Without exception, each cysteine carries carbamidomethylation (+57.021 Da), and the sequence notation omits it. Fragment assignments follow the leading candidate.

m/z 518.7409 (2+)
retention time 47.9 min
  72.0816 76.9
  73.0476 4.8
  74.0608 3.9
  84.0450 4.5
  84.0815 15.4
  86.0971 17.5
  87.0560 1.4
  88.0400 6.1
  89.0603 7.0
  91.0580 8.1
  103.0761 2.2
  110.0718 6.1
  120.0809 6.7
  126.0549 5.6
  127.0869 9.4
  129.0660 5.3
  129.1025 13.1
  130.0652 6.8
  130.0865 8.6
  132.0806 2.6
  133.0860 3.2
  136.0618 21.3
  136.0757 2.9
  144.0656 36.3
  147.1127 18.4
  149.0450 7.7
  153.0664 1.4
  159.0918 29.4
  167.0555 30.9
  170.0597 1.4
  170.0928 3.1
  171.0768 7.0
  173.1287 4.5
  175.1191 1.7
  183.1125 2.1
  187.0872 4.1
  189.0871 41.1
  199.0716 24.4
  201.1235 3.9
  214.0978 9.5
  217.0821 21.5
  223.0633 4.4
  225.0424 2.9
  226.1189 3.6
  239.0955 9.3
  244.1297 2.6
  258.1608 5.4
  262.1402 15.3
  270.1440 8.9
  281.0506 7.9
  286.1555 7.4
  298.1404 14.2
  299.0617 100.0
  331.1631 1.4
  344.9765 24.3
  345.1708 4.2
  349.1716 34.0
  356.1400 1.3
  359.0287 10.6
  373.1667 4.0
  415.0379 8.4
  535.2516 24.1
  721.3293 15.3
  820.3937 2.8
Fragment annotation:
- 147.1127: y1+
- 262.1402: y2+
- 349.1716: y3+
- 535.2516: y4+
- 721.3293: y5+
- 820.3937: y6+
- 217.0821: b2+
- 129.1025: y1-H2O+
- 130.0865: y1-NH3+
- 244.1297: y2-H2O+
- 331.1631: y3-H2O+
- 199.0716: b2-H2O+
- 298.1404: b3-H2O+
- 88.0400: a1+
- 189.0871: a2+
- 173.1287: int. TV-CO
- 183.1125: int. TV-H2O
- 201.1235: int. TV
- 258.1608: int. VW-CO
- 286.1555: int. VW
- 345.1708: int. WW-CO
- 373.1667: int. WW
- 72.0816: V immonium
- 74.0608: T immonium
- 84.0815: K-NH3 immonium
- 159.0918: W immonium
Peptide candidates:
1. DTVWWSDK - high
Modifications: none | Formula: C48H65N11O15 | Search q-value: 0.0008 | Measured neutral mass: 1035.467 Da

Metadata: Protein cleavage by trypsin.